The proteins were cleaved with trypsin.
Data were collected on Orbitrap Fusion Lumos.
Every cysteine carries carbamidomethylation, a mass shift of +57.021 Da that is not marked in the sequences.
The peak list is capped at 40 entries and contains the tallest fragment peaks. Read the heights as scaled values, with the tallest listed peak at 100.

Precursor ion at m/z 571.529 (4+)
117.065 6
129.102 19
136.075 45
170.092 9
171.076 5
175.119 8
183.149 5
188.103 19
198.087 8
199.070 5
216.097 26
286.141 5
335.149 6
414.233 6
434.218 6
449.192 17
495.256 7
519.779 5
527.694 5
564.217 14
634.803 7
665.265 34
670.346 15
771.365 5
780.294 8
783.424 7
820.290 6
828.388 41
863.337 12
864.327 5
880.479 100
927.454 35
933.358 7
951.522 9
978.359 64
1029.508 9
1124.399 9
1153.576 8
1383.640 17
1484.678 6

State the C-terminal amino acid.
Arginine (R)

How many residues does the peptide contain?
21 residues long.

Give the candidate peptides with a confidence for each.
{"IKGDIGQSTDDDSAPLVHCVR": "firm, 99%"}

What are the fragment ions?
175.119 y1+, 286.141 y4++, 414.233 b4+, 434.218 y3+, 519.779 y9++, 634.803 y11++, 670.346 y5+, 783.424 y6+, 880.479 y7+, 951.522 y8+, 1153.576 y10+, 1383.640 y12+, 1484.678 y13+

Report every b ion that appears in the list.
b4.

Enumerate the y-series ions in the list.
y1, y3, y4, y5, y6, y7, y8, y9, y10, y11, y12 and y13.

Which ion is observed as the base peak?
The m/z 880.479 peak is y7+, meaning the last 7 residues (PLVHCVR), charge 1+.